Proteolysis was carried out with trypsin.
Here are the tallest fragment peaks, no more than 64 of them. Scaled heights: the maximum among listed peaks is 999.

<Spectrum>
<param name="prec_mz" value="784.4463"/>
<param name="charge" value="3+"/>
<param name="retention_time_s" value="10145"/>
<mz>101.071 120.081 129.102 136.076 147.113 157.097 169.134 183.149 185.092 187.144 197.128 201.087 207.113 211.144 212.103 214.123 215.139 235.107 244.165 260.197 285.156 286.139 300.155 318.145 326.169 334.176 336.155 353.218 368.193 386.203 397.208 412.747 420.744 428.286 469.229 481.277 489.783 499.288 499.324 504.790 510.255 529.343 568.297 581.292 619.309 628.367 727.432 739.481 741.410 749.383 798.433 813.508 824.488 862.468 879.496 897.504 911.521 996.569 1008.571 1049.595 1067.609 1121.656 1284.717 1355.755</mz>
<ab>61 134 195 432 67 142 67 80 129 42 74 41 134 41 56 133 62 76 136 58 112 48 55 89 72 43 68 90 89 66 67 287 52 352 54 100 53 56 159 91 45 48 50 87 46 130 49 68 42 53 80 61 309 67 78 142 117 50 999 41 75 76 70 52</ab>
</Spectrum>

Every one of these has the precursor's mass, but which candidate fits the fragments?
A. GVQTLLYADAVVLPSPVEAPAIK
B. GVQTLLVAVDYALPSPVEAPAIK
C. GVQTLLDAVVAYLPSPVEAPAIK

C fits best. The counts of b and y ions that match are 16 for A, 18 for B and 22 for C.

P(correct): 0.99
Ions assigned:
101.071 → imm(Q)
129.102 → a_2
136.076 → imm(Y)
147.113 → y_1
157.097 → b_2
169.134 → internal-PV-CO
183.149 → internal-LP-CO
185.092 → internal-PS
187.144 → internal-TL-CO
197.128 → internal-PV
201.087 → internal-EA
207.113 → internal-AY-CO
211.144 → internal-LP
215.139 → internal-TL
235.107 → internal-AY
260.197 → y_2
285.156 → b_3
286.139 → internal-DAV
300.155 → internal-LDA
326.169 → internal-PVE
334.176 → internal-VAY
353.218 → internal-APAI
368.193 → b_4-H2O
386.203 → b_4
397.208 → internal-PVEA
412.747 → y_8^2
428.286 → y_4
481.277 → b_5-H2O
499.288 → b_5
499.324 → y_5
504.790 → y_10^2
510.255 → internal-PSPVE
581.292 → internal-PSPVEA
628.367 → y_6
727.432 → y_7
798.433 → b_8
824.488 → y_8
879.496 → b_9-H2O
897.504 → b_9
911.521 → y_9
996.569 → b_10
1008.571 → y_10
1049.595 → b_11-H2O
1067.609 → b_11
1121.656 → y_11
1284.717 → y_12
1355.755 → y_13